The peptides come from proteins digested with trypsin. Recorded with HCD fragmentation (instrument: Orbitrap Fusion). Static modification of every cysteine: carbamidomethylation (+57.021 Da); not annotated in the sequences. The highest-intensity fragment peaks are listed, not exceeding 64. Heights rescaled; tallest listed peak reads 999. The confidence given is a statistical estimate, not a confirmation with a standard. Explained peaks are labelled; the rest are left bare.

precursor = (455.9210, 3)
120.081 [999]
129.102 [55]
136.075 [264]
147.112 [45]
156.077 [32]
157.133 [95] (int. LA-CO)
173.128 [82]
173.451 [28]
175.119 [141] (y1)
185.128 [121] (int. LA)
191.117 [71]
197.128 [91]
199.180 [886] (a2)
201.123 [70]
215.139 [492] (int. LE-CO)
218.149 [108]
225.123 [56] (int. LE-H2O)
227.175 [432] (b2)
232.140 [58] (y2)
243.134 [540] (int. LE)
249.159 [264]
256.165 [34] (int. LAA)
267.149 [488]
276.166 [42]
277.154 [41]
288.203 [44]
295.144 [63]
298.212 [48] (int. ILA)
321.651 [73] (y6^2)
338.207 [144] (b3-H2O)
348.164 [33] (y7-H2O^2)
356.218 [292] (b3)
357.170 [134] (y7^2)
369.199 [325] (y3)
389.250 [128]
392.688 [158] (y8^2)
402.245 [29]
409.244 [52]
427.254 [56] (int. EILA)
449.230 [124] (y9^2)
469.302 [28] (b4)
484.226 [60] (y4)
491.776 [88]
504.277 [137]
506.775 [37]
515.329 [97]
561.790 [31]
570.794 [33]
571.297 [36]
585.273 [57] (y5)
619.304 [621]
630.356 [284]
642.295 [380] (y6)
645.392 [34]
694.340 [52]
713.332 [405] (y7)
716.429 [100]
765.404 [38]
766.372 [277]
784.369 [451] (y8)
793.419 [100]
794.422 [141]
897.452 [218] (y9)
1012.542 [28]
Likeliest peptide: ILEILAAGTDHGR, probability 99%
PTMs: none; Elemental formula: C59H100N18O19; Error: -0.0 ppm; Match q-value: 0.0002; Residues the ladder does not order: none